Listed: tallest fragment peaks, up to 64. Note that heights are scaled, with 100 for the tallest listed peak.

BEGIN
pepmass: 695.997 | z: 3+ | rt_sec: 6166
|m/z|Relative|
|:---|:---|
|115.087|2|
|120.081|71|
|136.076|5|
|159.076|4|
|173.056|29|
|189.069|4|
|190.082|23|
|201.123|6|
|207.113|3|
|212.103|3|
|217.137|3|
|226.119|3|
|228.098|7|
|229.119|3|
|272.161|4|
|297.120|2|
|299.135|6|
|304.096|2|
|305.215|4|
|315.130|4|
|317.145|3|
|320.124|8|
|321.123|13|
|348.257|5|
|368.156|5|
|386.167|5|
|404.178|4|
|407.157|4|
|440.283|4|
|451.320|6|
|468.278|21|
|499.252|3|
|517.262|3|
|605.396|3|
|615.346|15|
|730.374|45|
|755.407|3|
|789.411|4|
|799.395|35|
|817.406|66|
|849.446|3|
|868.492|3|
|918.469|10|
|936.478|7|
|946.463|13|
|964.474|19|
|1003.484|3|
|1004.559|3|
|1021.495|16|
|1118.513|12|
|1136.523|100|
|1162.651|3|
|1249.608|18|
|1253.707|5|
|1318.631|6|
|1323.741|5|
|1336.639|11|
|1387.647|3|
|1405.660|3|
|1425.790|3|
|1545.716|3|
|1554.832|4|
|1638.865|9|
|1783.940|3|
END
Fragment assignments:
- y2, 190.082
- y3, 321.123
- b1, 468.278
- b2, 615.346
- b3, 730.374
- b4, 817.406
- b5, 964.474
- b6, 1021.495
- b7, 1136.523
- b8, 1249.608
- b9, 1336.639
- y2-NH3, 173.056
- y3-NH3, 304.096
- b4-H2O, 799.395
- b5-H2O, 946.463
- b6-H2O, 1003.484
- b7-H2O, 1118.513
- b9-H2O, 1318.631
- b10-H2O, 1405.660
- a1, 440.283
- a4, 789.411
- a5, 936.478
- int SA, 159.076
- int MG, 189.069
- int LS, 201.123
- int DL, 229.119
- int SAI, 272.161
- int SASA, 317.145
- int FGD, 320.124
- int DSFG, 407.157
- imm(F), 120.081
- imm(Y), 136.076
- intact tag, 305.215
Assignment: [TMTpro]-YFDSFGDLSSASAIMGN
Estimated probability: 0.99
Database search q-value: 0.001 | Neutral mass: 2084.969 Da

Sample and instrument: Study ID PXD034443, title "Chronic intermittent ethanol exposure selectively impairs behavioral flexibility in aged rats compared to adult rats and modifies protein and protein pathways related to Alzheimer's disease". Sampled organism(s): Rattus norvegicus. Experimental condition: material: hippocampus; time: aged (70 weeks old at start); tmt mix: ethanol gavage and water gavage rats; fraction: 4. Proteins were cut into peptides with trypsin. The peptides were measured on Q Exactive HF.